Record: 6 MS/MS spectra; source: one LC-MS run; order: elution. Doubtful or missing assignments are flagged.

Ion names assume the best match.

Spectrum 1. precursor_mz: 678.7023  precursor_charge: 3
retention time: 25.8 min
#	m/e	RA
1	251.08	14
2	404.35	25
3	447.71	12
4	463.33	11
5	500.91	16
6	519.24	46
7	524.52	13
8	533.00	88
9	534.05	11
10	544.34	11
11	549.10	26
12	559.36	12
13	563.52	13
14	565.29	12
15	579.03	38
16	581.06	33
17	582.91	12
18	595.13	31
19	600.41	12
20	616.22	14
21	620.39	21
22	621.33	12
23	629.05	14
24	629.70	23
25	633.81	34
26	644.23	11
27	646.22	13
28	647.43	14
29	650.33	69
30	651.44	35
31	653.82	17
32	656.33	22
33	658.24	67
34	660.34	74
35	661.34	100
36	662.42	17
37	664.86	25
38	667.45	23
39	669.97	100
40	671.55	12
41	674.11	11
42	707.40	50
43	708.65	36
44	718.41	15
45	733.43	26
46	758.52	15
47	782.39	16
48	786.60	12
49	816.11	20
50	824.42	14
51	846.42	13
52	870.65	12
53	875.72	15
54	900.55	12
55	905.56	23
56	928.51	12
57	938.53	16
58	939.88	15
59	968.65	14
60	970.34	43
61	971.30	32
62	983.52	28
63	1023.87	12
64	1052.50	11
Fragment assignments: y4 at 404.35 | y6 at 620.39 | y7 at 733.43 | y9 at 905.56 | y14²⁺ at 708.65 | b4 at 463.33 | b6 at 718.41 | b10²⁺ at 565.29 | b11²⁺ at 616.22 | b15²⁺ at 816.11
Best candidate: TTM(ox)LRVLLGQTALSEGTAR
Estimated probability: 60%

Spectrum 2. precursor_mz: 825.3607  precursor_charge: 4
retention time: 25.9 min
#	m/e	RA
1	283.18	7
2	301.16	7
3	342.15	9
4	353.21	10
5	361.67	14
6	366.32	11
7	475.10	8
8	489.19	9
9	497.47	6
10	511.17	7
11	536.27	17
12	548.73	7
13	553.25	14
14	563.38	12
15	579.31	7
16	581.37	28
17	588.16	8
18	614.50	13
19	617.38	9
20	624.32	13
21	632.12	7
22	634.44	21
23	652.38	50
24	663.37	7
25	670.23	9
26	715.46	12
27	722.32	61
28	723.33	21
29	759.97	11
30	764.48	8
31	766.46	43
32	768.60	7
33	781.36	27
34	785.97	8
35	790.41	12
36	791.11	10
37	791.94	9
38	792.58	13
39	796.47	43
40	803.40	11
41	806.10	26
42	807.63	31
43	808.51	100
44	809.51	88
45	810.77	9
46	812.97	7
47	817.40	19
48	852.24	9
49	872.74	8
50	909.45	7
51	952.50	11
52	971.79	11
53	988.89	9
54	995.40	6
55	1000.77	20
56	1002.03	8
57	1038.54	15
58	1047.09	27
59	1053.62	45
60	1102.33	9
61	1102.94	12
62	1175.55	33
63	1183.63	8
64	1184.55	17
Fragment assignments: y3 at 342.15 | y7 at 722.32 | y7²⁺ at 361.67 | y20²⁺ at 952.50 | y23²⁺ at 1102.33 | b4 at 301.16 | b6 at 489.19 | b7 at 617.38 | b9 at 803.40 | b12²⁺ at 548.73 | b13 at 1183.63 | b4-H2O at 283.18 | b8-H2O at 670.23 | b17-H2O²⁺ at 796.47 | y7 13C at 723.33
Best candidate: AAASSTQADGHVSPDDVATDGHAGTAGEPGPEHGE
Estimated probability: 90%
PTMs: none
Matched intensity: 20%
Bond coverage: 9 of 34
From protein: Uncharacterized protein (L860_09740, A0A9X5LS81)

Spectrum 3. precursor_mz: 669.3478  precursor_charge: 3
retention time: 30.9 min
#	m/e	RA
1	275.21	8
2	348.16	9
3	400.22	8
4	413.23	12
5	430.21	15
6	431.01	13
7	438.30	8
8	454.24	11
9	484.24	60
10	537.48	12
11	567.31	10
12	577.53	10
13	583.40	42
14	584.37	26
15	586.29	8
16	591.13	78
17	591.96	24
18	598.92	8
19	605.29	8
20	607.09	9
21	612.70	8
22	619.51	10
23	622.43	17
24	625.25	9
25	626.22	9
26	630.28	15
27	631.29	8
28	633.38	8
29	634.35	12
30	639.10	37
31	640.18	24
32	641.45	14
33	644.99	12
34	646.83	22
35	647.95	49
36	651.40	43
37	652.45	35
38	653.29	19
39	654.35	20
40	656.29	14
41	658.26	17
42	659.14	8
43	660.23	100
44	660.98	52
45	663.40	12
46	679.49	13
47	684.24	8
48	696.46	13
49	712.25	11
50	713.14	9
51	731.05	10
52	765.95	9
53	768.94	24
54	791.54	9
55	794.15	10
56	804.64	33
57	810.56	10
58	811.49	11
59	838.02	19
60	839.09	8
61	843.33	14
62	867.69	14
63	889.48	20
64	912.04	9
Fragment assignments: y3 at 413.23 | y4 at 484.24 | y5 at 583.40 | y6 at 696.46 | y7 at 810.56 | y16²⁺ at 838.02 | b6 at 630.28 | b12²⁺ at 598.92 | b14²⁺ at 712.25 | b6 13C at 631.29
Best candidate: AIM(ox)AQVHDSGGLNLVATHR
Estimated probability: 70%

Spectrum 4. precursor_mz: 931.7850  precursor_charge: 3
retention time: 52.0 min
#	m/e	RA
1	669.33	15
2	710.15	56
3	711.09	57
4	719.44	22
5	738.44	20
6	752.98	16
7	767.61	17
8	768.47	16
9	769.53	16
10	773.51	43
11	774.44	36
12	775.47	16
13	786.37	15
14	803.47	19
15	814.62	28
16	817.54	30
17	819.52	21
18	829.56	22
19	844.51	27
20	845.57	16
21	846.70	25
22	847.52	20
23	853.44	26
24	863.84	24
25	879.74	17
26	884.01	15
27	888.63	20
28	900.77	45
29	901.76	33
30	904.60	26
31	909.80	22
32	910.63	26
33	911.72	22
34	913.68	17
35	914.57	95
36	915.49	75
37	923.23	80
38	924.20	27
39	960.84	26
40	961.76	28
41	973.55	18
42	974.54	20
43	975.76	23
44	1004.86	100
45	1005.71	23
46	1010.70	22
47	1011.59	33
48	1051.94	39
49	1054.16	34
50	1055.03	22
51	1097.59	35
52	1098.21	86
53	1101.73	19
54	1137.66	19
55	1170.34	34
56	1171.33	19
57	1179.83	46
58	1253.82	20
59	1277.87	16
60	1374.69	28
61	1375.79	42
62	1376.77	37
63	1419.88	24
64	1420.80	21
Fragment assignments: no assignments
Best candidate: no peptide assigned

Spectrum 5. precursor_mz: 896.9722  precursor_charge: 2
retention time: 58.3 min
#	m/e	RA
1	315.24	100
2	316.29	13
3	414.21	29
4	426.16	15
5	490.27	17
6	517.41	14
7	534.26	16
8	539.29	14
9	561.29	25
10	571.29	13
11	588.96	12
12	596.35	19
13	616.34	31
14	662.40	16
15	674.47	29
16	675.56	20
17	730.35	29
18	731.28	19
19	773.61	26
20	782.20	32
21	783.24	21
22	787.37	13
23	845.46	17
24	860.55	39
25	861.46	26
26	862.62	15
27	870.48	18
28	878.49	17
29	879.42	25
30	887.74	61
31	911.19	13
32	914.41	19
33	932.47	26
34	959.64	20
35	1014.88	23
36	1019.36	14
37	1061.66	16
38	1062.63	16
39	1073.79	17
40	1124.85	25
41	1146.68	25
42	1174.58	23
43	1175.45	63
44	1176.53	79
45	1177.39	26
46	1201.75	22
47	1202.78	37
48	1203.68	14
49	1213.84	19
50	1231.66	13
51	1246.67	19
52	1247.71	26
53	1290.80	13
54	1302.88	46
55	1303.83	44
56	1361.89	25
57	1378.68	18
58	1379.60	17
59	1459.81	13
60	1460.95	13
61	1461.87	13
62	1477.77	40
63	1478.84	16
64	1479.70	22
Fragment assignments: no assignments
Best candidate: unidentified

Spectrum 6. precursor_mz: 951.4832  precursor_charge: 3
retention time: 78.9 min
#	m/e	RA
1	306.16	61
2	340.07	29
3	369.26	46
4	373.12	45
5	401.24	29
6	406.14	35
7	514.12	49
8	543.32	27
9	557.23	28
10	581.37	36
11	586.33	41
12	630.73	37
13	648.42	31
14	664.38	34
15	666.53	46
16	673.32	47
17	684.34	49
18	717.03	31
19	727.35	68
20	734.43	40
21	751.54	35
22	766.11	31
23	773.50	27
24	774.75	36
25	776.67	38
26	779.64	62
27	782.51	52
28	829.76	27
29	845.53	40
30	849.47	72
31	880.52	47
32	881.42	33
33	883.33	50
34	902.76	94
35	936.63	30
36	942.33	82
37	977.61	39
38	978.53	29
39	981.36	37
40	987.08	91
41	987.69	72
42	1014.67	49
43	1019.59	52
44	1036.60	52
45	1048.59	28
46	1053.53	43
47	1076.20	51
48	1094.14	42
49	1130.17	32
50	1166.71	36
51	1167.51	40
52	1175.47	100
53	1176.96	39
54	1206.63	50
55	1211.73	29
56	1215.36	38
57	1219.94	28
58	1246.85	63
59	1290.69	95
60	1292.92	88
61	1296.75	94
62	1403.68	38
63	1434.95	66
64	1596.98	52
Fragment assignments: y2 at 306.16 | y10 at 1219.94 | y11 at 1290.69 | y18²⁺ at 987.08 | y19²⁺ at 1036.60 | y20²⁺ at 1094.14 | y22²⁺ at 1215.36 | y23²⁺ at 1296.75 | y24³⁺ at 902.76 | b5 at 666.53 | b7 at 880.52 | b8 at 977.61 | b12²⁺ at 673.32 | b17²⁺ at 942.33 | y3-H2O at 401.24 | b7 13C at 881.42 | b8 13C at 978.53
Best candidate: FIYELDVPVIVGGC(cam)ASYQTALHLMR
Estimated probability: 85%
PTMs: carbamidomethylation on C14
Matched intensity: 31%
Bond coverage: 12 of 24

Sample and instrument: The material is from Cutibacterium granulosum DSM 20700. Proteins were subjected to digestion with trypsin. Precursors were fragmented using CID; instrument: Orbitrap Fusion Lumos. Fragment tolerance: 0.5 m/z.